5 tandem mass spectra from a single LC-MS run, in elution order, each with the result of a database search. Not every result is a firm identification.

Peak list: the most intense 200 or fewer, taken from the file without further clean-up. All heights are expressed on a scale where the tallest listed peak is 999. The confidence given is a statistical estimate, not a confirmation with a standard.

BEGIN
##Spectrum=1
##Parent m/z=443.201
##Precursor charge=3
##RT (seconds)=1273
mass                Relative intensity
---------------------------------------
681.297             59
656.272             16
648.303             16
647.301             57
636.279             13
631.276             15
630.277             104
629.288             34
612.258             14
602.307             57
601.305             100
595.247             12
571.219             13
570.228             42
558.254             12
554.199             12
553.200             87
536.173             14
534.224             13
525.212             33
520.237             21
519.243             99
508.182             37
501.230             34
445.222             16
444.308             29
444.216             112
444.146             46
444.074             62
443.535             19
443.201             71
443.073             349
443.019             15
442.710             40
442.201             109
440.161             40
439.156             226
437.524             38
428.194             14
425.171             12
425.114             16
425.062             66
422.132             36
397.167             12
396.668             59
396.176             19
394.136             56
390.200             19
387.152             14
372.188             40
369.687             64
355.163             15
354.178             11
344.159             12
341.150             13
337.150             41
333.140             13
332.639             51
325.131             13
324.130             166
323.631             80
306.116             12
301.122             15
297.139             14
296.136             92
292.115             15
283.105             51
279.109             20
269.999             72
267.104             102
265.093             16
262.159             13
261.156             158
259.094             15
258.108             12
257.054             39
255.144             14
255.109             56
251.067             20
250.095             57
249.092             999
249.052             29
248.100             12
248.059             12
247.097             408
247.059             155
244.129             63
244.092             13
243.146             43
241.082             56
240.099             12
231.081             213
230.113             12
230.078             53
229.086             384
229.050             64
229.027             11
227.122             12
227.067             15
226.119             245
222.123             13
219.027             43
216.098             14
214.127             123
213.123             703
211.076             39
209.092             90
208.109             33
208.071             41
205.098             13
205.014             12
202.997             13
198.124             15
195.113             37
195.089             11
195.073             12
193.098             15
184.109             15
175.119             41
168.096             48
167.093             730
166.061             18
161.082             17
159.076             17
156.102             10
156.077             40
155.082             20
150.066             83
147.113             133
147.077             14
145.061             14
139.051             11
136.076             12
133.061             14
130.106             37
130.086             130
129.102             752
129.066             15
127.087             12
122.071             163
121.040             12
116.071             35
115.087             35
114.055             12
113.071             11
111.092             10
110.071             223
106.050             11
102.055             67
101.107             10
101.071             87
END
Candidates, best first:
- (+57.02)-HEDNKQEENK [45%]
- H(+57.02)EDNKQEENK [20%]
- HE(+57.02)DNKQEENK [10%]
Too few site-determining ions to place the modification firmly.
Annotation for the leading candidate: 129.102 is y1-H2O; 167.093 is a1; 439.156 is b3; 110.071 is imm. H; 324.130 is b2; 261.156 is y2; 147.113 is y1; 130.086 is y1-NH3; 630.277 is y5-NH3; 519.243 is y4; 296.136 is a2; 101.071 is imm. Q; 553.200 is b4; 443.201 is p+++; 102.055 is imm. E; 244.129 is y2-NH3; 396.668 is b6-NH3++; 681.297 is b5; 647.301 is y5; 332.639 is b5-NH3++; 168.096 is a1 isotope; 243.146 is y2-H2O; 440.161 is b3 isotope; 372.188 is y3-H2O; 211.076 is b3-H2O++; 437.524 is p-NH3+++; 130.106 is y1-H2O isotope; 501.230 is y4-H2O; 629.288 is y5-H2O; 525.212 is b8-H2O++; 443.535 is p+++ isotope; 396.176 is b6-H2O++; 390.200 is y3; 648.303 is y5 isotope; 631.276 is y5-NH3 isotope; 536.173 is b4-NH3; 297.139 is a2 isotope; 387.152 is internal QEE; 262.159 is y2 isotope; 534.224 is b8++; 333.140 is b5-NH3++ isotope; 341.150 is b5++; 325.131 is b2 isotope; 397.167 is b6-NH3++ isotope; 306.116 is b2-H2O; 554.199 is b4 isotope; 558.254 is y9-H2O++; 195.089 is b1; 101.107 is imm. K

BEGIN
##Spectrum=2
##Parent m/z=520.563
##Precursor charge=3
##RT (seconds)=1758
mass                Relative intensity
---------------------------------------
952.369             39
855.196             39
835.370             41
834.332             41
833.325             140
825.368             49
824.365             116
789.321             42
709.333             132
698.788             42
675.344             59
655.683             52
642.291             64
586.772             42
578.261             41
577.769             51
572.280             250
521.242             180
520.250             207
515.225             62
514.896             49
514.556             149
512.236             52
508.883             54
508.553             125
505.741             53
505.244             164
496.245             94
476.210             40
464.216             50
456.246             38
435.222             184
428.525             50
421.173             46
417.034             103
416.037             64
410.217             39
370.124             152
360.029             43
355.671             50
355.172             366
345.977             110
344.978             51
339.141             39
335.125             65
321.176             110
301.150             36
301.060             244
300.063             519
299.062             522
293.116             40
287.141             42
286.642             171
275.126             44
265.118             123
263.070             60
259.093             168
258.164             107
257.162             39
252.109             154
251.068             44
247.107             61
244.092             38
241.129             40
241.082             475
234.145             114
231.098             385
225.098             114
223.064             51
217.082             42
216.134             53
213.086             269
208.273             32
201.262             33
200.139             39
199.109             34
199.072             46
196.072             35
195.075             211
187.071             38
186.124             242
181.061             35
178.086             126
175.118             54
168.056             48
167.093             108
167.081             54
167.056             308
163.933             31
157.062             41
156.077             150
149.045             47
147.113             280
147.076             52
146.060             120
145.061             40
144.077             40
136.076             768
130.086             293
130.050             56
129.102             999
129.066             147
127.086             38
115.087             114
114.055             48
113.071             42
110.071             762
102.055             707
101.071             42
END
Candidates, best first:
- EEEYGKN(+0.98)HHNSSK [99%]
PTMs: deamidation on N7
Protein: Filaggrin (FLG, P20930)
Position in protein: 170-182
Stretches of unproven order: G5-K6
Annotation: 129.102 is y1-H2O; 136.076 is imm. Y; 110.071 is imm. H; 102.055 is a1; 241.082 is b2-H2O; 231.098 is a2; 355.172 is y6++; 130.086 is y1-NH3; 147.113 is y1; 572.280 is y5; 186.124 is internal GK; 435.222 is y4; 286.642 is y5++; 259.093 is b2; 505.244 is y9++; 252.109 is internal HN; 370.124 is b3-H2O; 514.556 is p-H2O+++; 833.325 is b7-H2O; 709.333 is y6; 265.118 is internal EY-CO; 824.365 is y7; 234.145 is y2; 321.176 is y3; 642.291 is y11-H2O++; 216.134 is y2-H2O; 505.741 is y9++ isotope; 577.769 is y10-H2O++; 464.216 is internal YGKN(+0.98); 355.671 is y6++ isotope; 825.368 is y7 isotope; 275.126 is internal HH; 287.141 is y5++ isotope; 586.772 is y10++; 578.261 is y10-NH3++; 834.332 is b7-H2O isotope; 293.116 is internal EY; 339.141 is internal HNS; 301.150 is internal GKN(+0.98)

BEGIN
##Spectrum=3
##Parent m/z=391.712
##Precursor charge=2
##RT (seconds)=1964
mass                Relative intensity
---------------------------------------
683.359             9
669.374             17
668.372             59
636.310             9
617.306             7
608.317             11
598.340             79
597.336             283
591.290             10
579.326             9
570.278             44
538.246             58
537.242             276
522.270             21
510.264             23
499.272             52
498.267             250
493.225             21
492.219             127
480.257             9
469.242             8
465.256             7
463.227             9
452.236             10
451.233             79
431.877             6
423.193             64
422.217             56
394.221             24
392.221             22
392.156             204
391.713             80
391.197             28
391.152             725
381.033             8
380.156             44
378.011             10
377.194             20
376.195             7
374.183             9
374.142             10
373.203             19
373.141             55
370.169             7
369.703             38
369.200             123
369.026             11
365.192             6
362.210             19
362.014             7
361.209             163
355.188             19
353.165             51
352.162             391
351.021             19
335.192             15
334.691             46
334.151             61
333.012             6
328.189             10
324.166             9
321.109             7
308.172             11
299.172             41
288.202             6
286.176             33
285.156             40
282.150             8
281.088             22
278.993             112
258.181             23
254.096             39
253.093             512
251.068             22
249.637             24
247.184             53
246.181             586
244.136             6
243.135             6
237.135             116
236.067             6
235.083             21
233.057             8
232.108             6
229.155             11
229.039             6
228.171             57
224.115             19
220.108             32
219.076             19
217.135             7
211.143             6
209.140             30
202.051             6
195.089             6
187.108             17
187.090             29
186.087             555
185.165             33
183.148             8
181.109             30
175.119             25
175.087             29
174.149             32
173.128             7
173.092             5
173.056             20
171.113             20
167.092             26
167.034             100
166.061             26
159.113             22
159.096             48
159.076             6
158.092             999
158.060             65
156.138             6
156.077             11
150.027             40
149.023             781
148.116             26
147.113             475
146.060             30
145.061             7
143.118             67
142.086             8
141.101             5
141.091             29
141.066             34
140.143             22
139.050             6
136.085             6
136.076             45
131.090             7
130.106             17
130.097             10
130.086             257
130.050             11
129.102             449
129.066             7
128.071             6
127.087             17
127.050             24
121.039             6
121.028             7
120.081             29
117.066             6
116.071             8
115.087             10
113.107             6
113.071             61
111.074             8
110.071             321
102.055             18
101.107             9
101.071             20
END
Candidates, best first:
- (+57.02)-GAVHDVK [90%]
PTMs: carbamidomethylation on the N-terminus
Protein: Dermcidin (DCD, P81605)
Position in protein: 97-103
Stretches of unproven order: none
Annotation: 158.092 is a2; 246.181 is y2; 186.087 is b2; 253.093 is internal HD; 147.113 is y1; 129.102 is y1-H2O; 352.162 is internal VHD; 110.071 is imm. H; 597.336 is y5; 537.242 is b5; 130.086 is y1-NH3; 498.267 is y4; 361.209 is y3; 237.135 is internal VH; 391.713 is p++; 451.233 is internal VHDV; 598.340 is y5 isotope; 143.118 is internal AV-CO; 668.372 is y6; 538.246 is b5 isotope; 228.171 is y2-H2O; 422.217 is b4; 247.184 is y2 isotope; 499.272 is y4 isotope; 353.165 is internal VHD isotope; 159.096 is a2 isotope; 334.691 is y6++; 299.172 is y5++; 285.156 is b3; 254.096 is internal HD isotope; 209.140 is internal VH-CO; 187.090 is b2 isotope; 148.116 is y1 isotope; 394.221 is a4; 249.637 is y4++; 171.113 is internal AV; 362.210 is y3 isotope; 669.374 is y6 isotope; 335.192 is y6++ isotope; 229.155 is y2-NH3; 308.172 is internal AVH; 608.317 is a6; 452.236 is internal VHDV isotope; 480.257 is y4-H2O; 636.310 is b6; 101.107 is imm. K; 579.326 is y5-H2O; 111.074 is imm. H isotope; 131.090 is y1-NH3 isotope

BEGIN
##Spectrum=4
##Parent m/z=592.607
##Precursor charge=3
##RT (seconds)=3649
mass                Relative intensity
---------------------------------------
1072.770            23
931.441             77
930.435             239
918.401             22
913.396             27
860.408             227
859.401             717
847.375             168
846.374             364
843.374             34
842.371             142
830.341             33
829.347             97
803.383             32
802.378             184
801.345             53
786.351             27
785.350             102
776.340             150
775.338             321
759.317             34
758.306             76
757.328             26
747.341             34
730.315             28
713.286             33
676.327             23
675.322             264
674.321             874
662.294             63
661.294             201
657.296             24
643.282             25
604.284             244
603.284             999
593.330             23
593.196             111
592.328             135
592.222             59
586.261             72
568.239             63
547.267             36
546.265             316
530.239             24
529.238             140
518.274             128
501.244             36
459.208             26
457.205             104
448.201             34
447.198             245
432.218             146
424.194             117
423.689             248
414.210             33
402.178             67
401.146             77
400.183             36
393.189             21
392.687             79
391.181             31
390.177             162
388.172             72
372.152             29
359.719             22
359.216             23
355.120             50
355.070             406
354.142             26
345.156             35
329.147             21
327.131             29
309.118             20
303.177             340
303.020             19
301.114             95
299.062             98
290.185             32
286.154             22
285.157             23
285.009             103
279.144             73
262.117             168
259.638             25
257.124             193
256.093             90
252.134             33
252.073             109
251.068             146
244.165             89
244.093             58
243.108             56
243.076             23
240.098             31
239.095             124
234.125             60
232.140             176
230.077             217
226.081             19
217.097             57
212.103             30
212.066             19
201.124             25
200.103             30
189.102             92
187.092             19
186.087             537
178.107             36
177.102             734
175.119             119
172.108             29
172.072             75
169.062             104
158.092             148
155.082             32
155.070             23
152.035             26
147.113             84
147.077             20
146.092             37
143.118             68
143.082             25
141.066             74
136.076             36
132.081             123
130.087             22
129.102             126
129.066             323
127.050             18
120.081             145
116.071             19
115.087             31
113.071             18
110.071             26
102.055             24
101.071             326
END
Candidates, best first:
- (+57.02)-FGQGVDNAAGQAGNEAGR [70%]
Annotation: 603.284 is y6; 674.321 is y7; 177.102 is a1; 859.401 is y9; 186.087 is internal GQ; 846.374 is b8; 303.177 is y3; 101.071 is imm. Q; 129.066 is internal AG; 775.338 is b7; 546.265 is b5; 675.322 is y7 isotope; 447.198 is b4; 604.284 is y6 isotope; 930.435 is y10; 860.408 is y9 isotope; 230.077 is internal DN; 661.294 is b6; 257.124 is internal NAA; 802.378 is y8; 232.140 is y2; 262.117 is b2; 847.375 is b8 isotope; 390.177 is b3; 776.340 is b7 isotope; 158.092 is y1-NH3; 432.218 is y4; 120.081 is imm. F; 842.371 is y9-NH3; 529.238 is b5-NH3; 518.274 is a5; 175.119 is y1; 457.205 is y10-NH3++; 785.350 is y8-NH3; 829.347 is b8-NH3; 301.114 is internal DNA; 392.687 is y8-H2O++; 931.441 is y10 isotope; 758.306 is b7-NH3; 172.072 is internal GN; 586.261 is y6-NH3; 662.294 is b6 isotope; 234.125 is a2; 244.093 is internal NE; 243.108 is internal GQG; 178.107 is a1 isotope; 501.244 is y11++; 547.267 is b5 isotope; 400.183 is internal QGVD; 747.341 is a7; 448.201 is b4 isotope; 843.374 is y9-NH3 isotope; 414.210 is y4-H2O; 803.383 is y8 isotope; 391.181 is b3 isotope; 115.087 is internal AA-CO; 200.103 is internal QA; 172.108 is internal QA-CO; 372.152 is internal DNAA; 786.351 is y8-NH3 isotope; 757.328 is b7-H2O; 143.082 is internal AA; 643.282 is b6-H2O; 102.055 is imm. E; 657.296 is y7-NH3; 530.239 is b5-NH3 isotope; 676.327 is y7 2nd isotope; 285.157 is internal QGV; 286.154 is y3-NH3; 329.147 is y7-NH3++; 393.189 is y8-H2O++ isotope; 187.092 is internal GQ isotope; 226.081 is internal NE-H2O

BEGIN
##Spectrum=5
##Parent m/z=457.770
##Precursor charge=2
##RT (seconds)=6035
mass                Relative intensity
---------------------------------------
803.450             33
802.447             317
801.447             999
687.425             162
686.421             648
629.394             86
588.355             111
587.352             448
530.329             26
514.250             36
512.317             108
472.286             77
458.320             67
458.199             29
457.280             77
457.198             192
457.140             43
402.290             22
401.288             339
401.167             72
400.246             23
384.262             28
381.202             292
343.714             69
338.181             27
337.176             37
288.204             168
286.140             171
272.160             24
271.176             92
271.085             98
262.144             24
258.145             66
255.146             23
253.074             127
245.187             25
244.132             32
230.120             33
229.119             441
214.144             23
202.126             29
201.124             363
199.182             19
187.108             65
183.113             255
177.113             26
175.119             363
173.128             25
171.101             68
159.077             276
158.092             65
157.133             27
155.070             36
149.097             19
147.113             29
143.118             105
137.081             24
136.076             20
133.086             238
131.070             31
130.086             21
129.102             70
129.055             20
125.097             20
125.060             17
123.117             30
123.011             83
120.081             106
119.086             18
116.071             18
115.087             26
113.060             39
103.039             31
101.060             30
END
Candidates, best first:
- IDVE(+57.02)ILR [75%]
Annotation: 801.447 is y6; 686.421 is y5; 587.352 is y4; 229.119 is b2; 175.119 is y1; 201.124 is a2; 401.288 is y3; 802.447 is y6 isotope; 286.140 is internal VE(+57.02); 288.204 is y2; 687.425 is y5 isotope; 588.355 is y4 isotope; 271.176 is y2-NH3; 401.167 is internal DVE(+57.02); 343.714 is y5++; 258.145 is internal VE(+57.02)-CO; 158.092 is y1-NH3; 514.250 is b4; 803.450 is y6 2nd isotope; 230.120 is b2 isotope; 202.126 is a2 isotope; 384.262 is y3-NH3; 402.290 is y3 isotope

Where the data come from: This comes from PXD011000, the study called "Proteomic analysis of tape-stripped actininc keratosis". Species of origin: Homo sapiens. The study evaluates tape stripping of the stratum corneum as a non-invasive way to profile the skin proteome in actinic keratosis. Tape strips from lesional and normal skin of five patients were analysed by label-free LC-MS/MS, each in two technical replicate injections. Tape-stripped stratum corneum; RapiGest extraction with sonication and heating, TCEP reduction, iodoacetamide alkylation, trypsin digestion, Oasis HLB desalting; label-free LC-MS/MS on Q Exactive. The sample: material: skin stratum corneum (tape strip); clinical group: normal skin. Digest: trypsin. MS/MS on Q Exactive, fragmentation by HCD.